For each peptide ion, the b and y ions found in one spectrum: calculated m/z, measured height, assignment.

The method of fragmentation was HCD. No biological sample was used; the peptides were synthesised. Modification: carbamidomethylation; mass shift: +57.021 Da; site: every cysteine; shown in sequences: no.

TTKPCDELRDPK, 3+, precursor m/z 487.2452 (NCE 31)
```
1129.531 : 1% "y9"
1032.478 : 1% "y8"
872.447 : 1% "y7"
832.351 : 1% "b7"
703.308 : 1% "b6"
679.840 : 1% "y11++"
629.316 : 6% "y10++"
628.378 : 1% "y5"
608.785 : 67% "b10++"
565.269 : 7% "y9++"
551.271 : 1% "b9++"
331.198 : 3% "b3"
244.166 : 100% "y2"
203.103 : 6% "b2"
147.113 : 14% "y1"
```

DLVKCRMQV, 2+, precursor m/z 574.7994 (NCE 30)
```
1031.512 : 2% "b8"
920.480 : 41% "y7"
903.454 : 9% "b7"
821.412 : 100% "y6"
772.413 : 5% "b6"
693.317 : 80% "y5"
616.312 : 3% "b5"
533.286 : 11% "y4"
517.286 : 32% "y8++"
516.260 : 27% "b8++"
460.744 : 77% "y7++"
452.231 : 10% "b7++"
411.210 : 58% "y6++"
386.710 : 3% "b6++"
377.185 : 2% "y3"
328.187 : 12% "b3"
246.145 : 4% "y2"
229.118 : 83% "b2"
118.086 : 5% "y1"
```

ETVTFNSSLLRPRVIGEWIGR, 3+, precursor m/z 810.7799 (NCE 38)
```
1128.610 : 13% "b20++"
1100.621 : 14% "y19++"
1051.087 : 52% "y18++"
1000.563 : 48% "y17++"
950.518 : 24% "b17++"
929.520 : 31% "y8"
927.029 : 35% "y16++"
870.007 : 30% "y15++"
830.452 : 24% "y7"
717.368 : 23% "y6"
660.346 : 10% "y5"
591.841 : 41% "y10++"
531.304 : 49% "y4"
431.214 : 20% "b4"
330.166 : 20% "b3"
232.140 : 18% "y2"
231.098 : 90% "b2"
175.119 : 100% "y1"
```

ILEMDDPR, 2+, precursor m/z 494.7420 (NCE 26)
```
875.393 : 18% "y7"
762.309 : 68% "y6"
717.312 : 4% "b6"
633.266 : 18% "y5"
602.285 : 1% "b5"
502.226 : 5% "y4"
487.258 : 1% "b4"
438.200 : 2% "y7++"
387.199 : 2% "y3"
356.218 : 9% "b3"
272.172 : 100% "y2"
227.175 : 30% "b2"
175.119 : 2% "y1"
```

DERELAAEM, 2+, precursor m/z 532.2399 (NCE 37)
```
914.421 : 51% "b8"
819.403 : 2% "y7"
785.379 : 96% "b7"
714.342 : 100% "b6"
643.305 : 35% "b5"
530.221 : 21% "b4"
401.178 : 12% "b3"
357.674 : 2% "b6++"
350.138 : 1% "y3"
322.156 : 2% "b5++"
279.101 : 4% "y2"
265.614 : 1% "b4++"
245.077 : 3% "b2"
150.058 : 100% "y1"
```

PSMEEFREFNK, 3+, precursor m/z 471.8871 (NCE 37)
```
1098.521 : 100% "y8"
1006.430 : 4% "b8"
969.479 : 63% "y7"
840.436 : 59% "y6"
658.801 : 21% "y10++"
615.285 : 20% "y9++"
549.764 : 10% "y8++"
537.267 : 9% "y4"
503.719 : 9% "b8++"
485.243 : 8% "y7++"
445.175 : 8% "b4"
439.197 : 3% "b7++"
420.722 : 10% "y6++"
408.224 : 13% "y3"
316.133 : 7% "b3"
261.156 : 33% "y2"
185.092 : 52% "b2"
147.113 : 53% "y1"
```

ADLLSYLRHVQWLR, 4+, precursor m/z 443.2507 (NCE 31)
```
1296.706 : 1% "b11"
838.468 : 2% "y6"
792.462 : 1% "y12++"
735.920 : 45% "y11++"
701.409 : 2% "y5"
679.378 : 100% "y10++"
648.857 : 1% "b11++"
635.862 : 18% "y9++"
602.341 : 6% "y4"
566.986 : 3% "y13+++"
554.330 : 9% "y8++"
535.293 : 1% "b9++"
528.644 : 3% "y12+++"
500.271 : 1% "b5"
497.788 : 3% "y7++"
490.949 : 11% "y11+++"
474.282 : 5% "y3"
453.254 : 8% "y10+++"
424.244 : 2% "y9+++"
419.738 : 1% "y6++"
351.208 : 1% "y5++"
301.674 : 1% "y4++"
300.155 : 1% "b3"
288.203 : 1% "y2"
187.071 : 7% "b2"
175.119 : 4% "y1"
```

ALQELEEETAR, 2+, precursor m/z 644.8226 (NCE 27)
```
1217.601 : 1% "y10"
1114.526 : 1% "b10"
1104.517 : 37% "y9"
1043.489 : 1% "b9"
976.458 : 87% "y8"
942.441 : 1% "b8"
847.416 : 73% "y7"
813.399 : 2% "b7"
734.332 : 100% "y6"
684.356 : 5% "b6"
609.304 : 10% "y10++"
605.289 : 59% "y5"
555.314 : 16% "b5"
552.762 : 63% "y9++"
488.733 : 1% "y8++"
476.246 : 29% "y4"
442.230 : 42% "b4"
424.211 : 12% "y7++"
367.669 : 2% "y6++"
347.204 : 23% "y3"
313.187 : 44% "b3"
246.156 : 11% "y2"
185.128 : 48% "b2"
175.119 : 9% "y1"
```

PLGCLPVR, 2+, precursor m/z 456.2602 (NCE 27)
```
814.460 : 36% "y7"
737.401 : 1% "b7"
701.376 : 100% "y6"
644.355 : 7% "y5"
638.333 : 1% "b6"
541.280 : 2% "b5"
484.324 : 6% "y4"
428.196 : 3% "b4"
407.734 : 2% "y7++"
371.240 : 10% "y3"
351.192 : 1% "y6++"
322.681 : 1% "y5++"
274.187 : 1% "y2"
268.166 : 5% "b3"
211.144 : 20% "b2"
175.119 : 4% "y1"
```

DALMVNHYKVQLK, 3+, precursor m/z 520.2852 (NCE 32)
```
778.482 : 18% "y6"
722.411 : 9% "y12++"
686.892 : 57% "y11++"
630.350 : 100% "y10++"
615.419 : 10% "y5"
564.830 : 49% "y9++"
515.296 : 36% "y8++"
458.274 : 23% "y7++"
300.155 : 16% "b3"
260.197 : 19% "y2"
244.166 : 17% "y4++"
187.071 : 38% "b2"
147.113 : 53% "y1"
```

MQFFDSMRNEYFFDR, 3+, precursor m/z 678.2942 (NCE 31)
```
1043.444 : 1% "b8"
990.432 : 2% "y7"
951.417 : 12% "y14++"
887.388 : 100% "y13++"
876.389 : 1% "y6"
813.854 : 31% "y12++"
747.346 : 5% "y5"
740.320 : 16% "y11++"
682.806 : 24% "y10++"
639.290 : 2% "y9++"
584.283 : 4% "y4"
573.770 : 2% "y8++"
554.243 : 1% "b4"
437.214 : 2% "y3"
407.175 : 5% "b3"
292.645 : 1% "y4++"
290.146 : 1% "y2"
260.106 : 32% "b2"
175.119 : 15% "y1"
```

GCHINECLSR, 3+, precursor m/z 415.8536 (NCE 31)
```
711.288 : 22% "b6"
664.308 : 16% "y5"
582.245 : 6% "b5"
535.266 : 47% "y4"
468.202 : 25% "b4"
375.235 : 100% "y3"
356.148 : 6% "b6++"
355.118 : 46% "b3"
291.626 : 5% "b5++"
262.151 : 84% "y2"
175.119 : 67% "y1"
```

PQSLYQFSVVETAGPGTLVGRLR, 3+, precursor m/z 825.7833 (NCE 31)
```
1189.645 : 18% "y22++"
1125.616 : 100% "y21++"
1082.100 : 20% "y20++"
1025.558 : 63% "y19++"
944.026 : 41% "y18++"
879.997 : 40% "y17++"
806.462 : 24% "y16++"
762.946 : 6% "y15++"
717.357 : 5% "b6"
713.412 : 10% "y14++"
663.878 : 3% "y13++"
599.357 : 9% "y12++"
589.298 : 5% "b5"
548.833 : 2% "y11++"
484.804 : 3% "y9++"
436.277 : 1% "y8++"
426.235 : 12% "b4"
313.151 : 26% "b3"
288.203 : 2% "y2"
226.119 : 55% "b2"
175.119 : 6% "y1"
```